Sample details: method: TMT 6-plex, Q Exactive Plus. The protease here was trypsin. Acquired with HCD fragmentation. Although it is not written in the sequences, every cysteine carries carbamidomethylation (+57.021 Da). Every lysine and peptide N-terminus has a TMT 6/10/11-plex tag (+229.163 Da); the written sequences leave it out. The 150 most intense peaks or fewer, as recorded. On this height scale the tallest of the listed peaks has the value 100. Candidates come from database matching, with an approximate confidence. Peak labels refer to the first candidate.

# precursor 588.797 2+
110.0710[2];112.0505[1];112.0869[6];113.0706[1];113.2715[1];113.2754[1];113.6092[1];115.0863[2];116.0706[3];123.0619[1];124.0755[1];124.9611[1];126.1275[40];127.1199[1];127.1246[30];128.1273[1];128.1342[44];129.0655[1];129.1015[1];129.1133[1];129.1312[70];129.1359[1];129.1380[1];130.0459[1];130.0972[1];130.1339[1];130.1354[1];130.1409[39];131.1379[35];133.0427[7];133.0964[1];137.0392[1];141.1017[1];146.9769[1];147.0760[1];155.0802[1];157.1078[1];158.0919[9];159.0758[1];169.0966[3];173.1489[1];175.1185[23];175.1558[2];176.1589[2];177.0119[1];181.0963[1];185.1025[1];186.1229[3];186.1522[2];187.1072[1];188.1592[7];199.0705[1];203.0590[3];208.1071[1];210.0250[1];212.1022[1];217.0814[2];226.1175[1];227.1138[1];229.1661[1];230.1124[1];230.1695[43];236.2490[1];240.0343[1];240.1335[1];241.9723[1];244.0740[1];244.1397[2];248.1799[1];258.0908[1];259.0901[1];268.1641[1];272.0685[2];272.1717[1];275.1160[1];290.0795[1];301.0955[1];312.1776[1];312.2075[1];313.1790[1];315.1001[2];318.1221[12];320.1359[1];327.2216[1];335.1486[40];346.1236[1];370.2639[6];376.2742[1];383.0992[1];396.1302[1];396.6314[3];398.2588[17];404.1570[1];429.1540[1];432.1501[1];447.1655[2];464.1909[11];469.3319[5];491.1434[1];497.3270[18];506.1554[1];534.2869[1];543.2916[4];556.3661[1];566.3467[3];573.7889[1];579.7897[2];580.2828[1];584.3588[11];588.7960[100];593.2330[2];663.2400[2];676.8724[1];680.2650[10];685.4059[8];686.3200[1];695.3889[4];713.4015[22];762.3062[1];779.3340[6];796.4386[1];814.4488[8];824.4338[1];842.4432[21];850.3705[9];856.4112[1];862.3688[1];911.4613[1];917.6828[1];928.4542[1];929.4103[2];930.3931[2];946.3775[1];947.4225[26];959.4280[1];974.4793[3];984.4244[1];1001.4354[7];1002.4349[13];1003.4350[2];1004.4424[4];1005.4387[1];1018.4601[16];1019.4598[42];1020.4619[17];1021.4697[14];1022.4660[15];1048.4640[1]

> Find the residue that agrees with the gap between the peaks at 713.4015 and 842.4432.
The gap comes to 129.0417. The residue that fits is glutamate (E), residue mass 129.0426.

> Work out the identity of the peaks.
y1 (175.1185) | y2 (335.1486) | y3 (464.1909) | y4 (593.2330) | y5 (680.2650) | y6 (779.3340) | y7 (850.3705) | b1 (327.2216) | b2 (398.2588) | b3 (497.3270) | b4 (584.3588) | b5 (713.4015) | b6 (842.4432) | y1-H2O (157.1078) | y1-NH3 (158.0919) | y2-NH3 (318.1221) | y3-NH3 (447.1655) | y5-NH3 (663.2400) | y6-NH3 (762.3062) | b4-H2O (566.3467) | b5-H2O (695.3889) | b6-H2O (824.4338) | a2 (370.2639) | a3 (469.3319) | a4 (556.3661) | a5 (685.4059) | a6 (814.4488) | p-H2O 2+ (579.7897) | p-NH3 2+ (580.2828) | p 2+ (588.7960) | int. VS-H2O (169.0966) | int. VS (187.1072) | int. SE-H2O (199.0705) | int. SE (217.0814) | int. EE (259.0901) | int. EC-H2O (272.0685) | int. EC (290.0795) | int. SEE (346.1236) | int. SEEC (506.1554) | immonium R-NH3 (112.0869) | immonium R (129.1133) | immonium C(cam) (133.0427) | intact tag (230.1695) | reporter ion (126.1275) | reporter ion (127.1199) | reporter ion (127.1246) | reporter ion (128.1273) | reporter ion (128.1342) | reporter ion (129.1312) | reporter ion (129.1359) | reporter ion (129.1380) | reporter ion (130.1339) | reporter ion (130.1354) | reporter ion (130.1409) | reporter ion (131.1379)

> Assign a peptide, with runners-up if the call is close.
* PAVSEECR (prob. 0.99)

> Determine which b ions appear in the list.
b1, b2, b3, b4, b5 and b6.